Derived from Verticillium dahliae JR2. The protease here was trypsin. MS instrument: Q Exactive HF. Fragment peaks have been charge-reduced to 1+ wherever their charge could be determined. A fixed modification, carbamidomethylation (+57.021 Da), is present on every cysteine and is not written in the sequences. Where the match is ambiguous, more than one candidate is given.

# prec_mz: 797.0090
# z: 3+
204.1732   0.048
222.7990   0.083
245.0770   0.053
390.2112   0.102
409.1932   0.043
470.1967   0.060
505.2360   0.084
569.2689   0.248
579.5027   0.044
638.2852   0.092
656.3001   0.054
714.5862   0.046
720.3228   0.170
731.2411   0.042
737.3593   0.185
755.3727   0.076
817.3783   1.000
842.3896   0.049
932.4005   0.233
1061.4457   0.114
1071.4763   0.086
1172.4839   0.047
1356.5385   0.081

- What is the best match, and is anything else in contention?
  SSSHAVSVSGGDEQEDPSQDSQR
Match probability: 99%

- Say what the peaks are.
  internal DE = 245.08, y3 = 390.21, y7^2+ = 409.19, b5 = 470.20, y4 = 505.24, b6 = 569.27, b7-18 = 638.29, b7 = 656.30, y6 = 720.32, b8-18 = 737.36, b8 = 755.37, y7 = 817.38, b9 = 842.39, y8 = 932.40, y9 = 1061.45, b12 = 1071.48, y10-17 = 1172.48

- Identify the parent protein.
  Glc8 protein (BJF96_g6818, A0A2J8DPC8), residues 74 to 96.

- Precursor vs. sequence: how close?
  The mass error is -0.4 ppm, as the calculated m/z is 797.0093.

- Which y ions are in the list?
  y3, y4, y6, y7, y8 and y9.

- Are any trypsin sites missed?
  Missed sites: 0.